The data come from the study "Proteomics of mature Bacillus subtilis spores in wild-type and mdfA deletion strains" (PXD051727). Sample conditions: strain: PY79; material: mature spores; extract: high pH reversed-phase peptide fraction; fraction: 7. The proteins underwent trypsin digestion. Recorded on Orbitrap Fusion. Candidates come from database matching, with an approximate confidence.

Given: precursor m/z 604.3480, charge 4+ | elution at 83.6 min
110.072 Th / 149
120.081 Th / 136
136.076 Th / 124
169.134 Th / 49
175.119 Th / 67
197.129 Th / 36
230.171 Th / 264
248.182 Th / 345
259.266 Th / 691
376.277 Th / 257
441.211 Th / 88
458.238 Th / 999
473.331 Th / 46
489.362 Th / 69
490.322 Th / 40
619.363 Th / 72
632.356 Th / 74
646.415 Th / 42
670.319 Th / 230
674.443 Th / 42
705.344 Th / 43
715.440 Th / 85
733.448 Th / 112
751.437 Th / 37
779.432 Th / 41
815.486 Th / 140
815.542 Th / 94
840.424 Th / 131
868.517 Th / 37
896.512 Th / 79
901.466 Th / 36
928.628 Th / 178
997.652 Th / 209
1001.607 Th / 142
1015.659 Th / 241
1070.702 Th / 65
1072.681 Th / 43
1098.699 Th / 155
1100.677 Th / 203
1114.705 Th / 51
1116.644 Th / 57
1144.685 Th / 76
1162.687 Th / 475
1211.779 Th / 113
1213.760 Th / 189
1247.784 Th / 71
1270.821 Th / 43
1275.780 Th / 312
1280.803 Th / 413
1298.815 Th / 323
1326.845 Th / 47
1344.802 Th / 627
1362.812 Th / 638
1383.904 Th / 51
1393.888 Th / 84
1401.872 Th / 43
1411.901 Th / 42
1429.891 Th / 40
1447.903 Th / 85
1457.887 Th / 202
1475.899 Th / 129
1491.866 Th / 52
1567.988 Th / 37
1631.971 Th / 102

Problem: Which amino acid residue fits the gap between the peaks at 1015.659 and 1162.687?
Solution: The match is methionine (M) with oxidation: gap 147.028, residue mass 147.035.

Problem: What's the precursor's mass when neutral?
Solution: 2413.363 Da, i.e. (m/z − 1.00728) × 4.

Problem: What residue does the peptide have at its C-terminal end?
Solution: The residue is arginine (R).

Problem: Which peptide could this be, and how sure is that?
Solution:
1) (tmt)-K(tmt)EVLSM(ox)LSLVGIPDPGER, probability 0.99

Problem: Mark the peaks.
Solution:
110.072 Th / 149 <?>
120.081 Th / 136 <?>
136.076 Th / 124 <?>
169.134 Th / 49 <?>
175.119 Th / 67 <y1+>
197.129 Th / 36 <?>
230.171 Th / 264 <tag ion>
248.182 Th / 345 <?>
259.266 Th / 691 <?>
376.277 Th / 257 <?>
441.211 Th / 88 <y4-NH3+>
458.238 Th / 999 <y4+>
473.331 Th / 46 <?>
489.362 Th / 69 <?>
490.322 Th / 40 <?>
619.363 Th / 72 <?>
632.356 Th / 74 <?>
646.415 Th / 42 <?>
670.319 Th / 230 <y6+>
674.443 Th / 42 <?>
705.344 Th / 43 <?>
715.440 Th / 85 <?>
733.448 Th / 112 <?>
751.437 Th / 37 <?>
779.432 Th / 41 <?>
815.486 Th / 140 <?>
815.542 Th / 94 <b3+>
840.424 Th / 131 <y8+>
868.517 Th / 37 <?>
896.512 Th / 79 <?>
901.466 Th / 36 <?>
928.628 Th / 178 <b4+>
997.652 Th / 209 <b5-H2O+>
1001.607 Th / 142 <?>
1015.659 Th / 241 <b5+>
1070.702 Th / 65 <?>
1072.681 Th / 43 <?>
1098.699 Th / 155 <b6-CH4SO+>
1100.677 Th / 203 <?>
1114.705 Th / 51 <?>
1116.644 Th / 57 <?>
1144.685 Th / 76 <b6-H2O+>
1162.687 Th / 475 <b6+>
1211.779 Th / 113 <b7-CH4SO+>
1213.760 Th / 189 <?>
1247.784 Th / 71 <a7+>
1270.821 Th / 43 <?>
1275.780 Th / 312 <b7+>
1280.803 Th / 413 <?>
1298.815 Th / 323 <b8-CH4SO+>
1326.845 Th / 47 <?>
1344.802 Th / 627 <b8-H2O+>
1362.812 Th / 638 <b8+>
1383.904 Th / 51 <?>
1393.888 Th / 84 <?>
1401.872 Th / 43 <?>
1411.901 Th / 42 <b9-CH4SO+>
1429.891 Th / 40 <?>
1447.903 Th / 85 <a9+>
1457.887 Th / 202 <b9-H2O+>
1475.899 Th / 129 <b9+>
1491.866 Th / 52 <?>
1567.988 Th / 37 <b11-CH4SO+>
1631.971 Th / 102 <?>

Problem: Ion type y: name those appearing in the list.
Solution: y1, y4, y6 and y8.

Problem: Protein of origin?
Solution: Dipeptide transport ATP-binding protein DppD (dppD, P26905), residues 131 to 148.

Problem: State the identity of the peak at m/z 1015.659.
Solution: The signal at m/z 1015.659 is annotated b5+: the first 5 residues (KEVLS), charge 1+.

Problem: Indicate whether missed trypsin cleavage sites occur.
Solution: After K1; 1 in total.